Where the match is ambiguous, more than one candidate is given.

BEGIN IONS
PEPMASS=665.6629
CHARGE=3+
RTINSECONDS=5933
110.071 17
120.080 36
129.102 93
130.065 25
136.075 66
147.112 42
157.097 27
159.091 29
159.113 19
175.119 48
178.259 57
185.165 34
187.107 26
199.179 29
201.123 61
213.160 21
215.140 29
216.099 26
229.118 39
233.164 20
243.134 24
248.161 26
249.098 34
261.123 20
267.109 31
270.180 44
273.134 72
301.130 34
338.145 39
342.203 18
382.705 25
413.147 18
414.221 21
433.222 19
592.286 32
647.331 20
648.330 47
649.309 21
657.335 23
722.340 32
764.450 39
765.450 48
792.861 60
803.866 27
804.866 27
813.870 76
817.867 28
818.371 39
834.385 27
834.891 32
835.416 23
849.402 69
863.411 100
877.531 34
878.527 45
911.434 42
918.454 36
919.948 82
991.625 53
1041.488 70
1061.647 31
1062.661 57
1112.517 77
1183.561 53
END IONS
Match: GVLVSLNDQISSGYYITK and a calcium ion in place of two protons (+37.947 Da), position not fixed by the fragments
Confidence: 0.40
Peak assignments:
147.112: y(1)
248.161: y(2)
918.454: y(8)
813.870: y(14)++
863.411: y(15)++
919.948: y(16)++
157.097: b(2)
270.180: b(3)
804.866: y(14)-H2O++
911.434: y(16)-NH3++
818.371: b(8)-H2O
129.102: a(2)
136.075: Y immonium

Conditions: Experimental condition: organism: Saccharomyces cerevisiae. Proteins were cut into peptides with trypsin. Ions fragmented via HCD.